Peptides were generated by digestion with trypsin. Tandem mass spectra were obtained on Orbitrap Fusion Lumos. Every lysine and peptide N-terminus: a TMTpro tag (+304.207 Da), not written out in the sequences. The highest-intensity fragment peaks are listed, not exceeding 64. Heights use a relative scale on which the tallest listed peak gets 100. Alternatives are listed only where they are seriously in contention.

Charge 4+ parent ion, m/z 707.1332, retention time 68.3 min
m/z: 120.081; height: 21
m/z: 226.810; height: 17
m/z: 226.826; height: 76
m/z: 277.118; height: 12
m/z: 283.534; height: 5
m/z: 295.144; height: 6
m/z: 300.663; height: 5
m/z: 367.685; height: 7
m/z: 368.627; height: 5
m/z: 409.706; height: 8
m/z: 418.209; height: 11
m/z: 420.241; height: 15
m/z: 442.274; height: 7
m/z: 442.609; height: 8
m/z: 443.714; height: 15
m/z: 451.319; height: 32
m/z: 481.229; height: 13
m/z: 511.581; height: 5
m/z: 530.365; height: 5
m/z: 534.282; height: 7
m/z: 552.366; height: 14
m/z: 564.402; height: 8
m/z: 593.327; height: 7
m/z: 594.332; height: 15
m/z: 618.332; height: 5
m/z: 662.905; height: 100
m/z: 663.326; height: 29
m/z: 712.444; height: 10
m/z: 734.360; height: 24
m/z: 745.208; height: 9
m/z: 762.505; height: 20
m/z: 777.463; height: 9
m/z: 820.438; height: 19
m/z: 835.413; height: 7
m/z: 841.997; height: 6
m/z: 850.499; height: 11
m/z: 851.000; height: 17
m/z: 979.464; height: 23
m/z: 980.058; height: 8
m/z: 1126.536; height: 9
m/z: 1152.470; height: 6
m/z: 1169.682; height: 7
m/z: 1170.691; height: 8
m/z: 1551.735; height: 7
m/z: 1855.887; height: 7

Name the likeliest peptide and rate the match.
N(deam)GGEATSGFFEVPKNETK
Posterior probability: 0.99

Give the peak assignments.
451.32: y1, 552.37: y2, 662.91: y6++, 442.27: y6+++, 712.44: y7++, 850.50: y9++, 420.24: b1, 534.28: b3, 663.33: b4, 734.36: b5, 835.41: b6, 979.46: b8, 1126.54: b9, 277.12: FE internal, 295.14: FF internal, 530.37: PK internal, 120.08: Imm-F, 442.61: y6+++ 13C, 851.00: y9++ 13C

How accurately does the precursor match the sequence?
The computed m/z is 707.1339; the error is therefore -1.0 ppm.

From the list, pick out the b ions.
b1, b3, b4, b5, b6, b8 and b9.

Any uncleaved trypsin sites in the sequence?
1 in total, after K14.

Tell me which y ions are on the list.
y1, y2, y6, y7 and y9.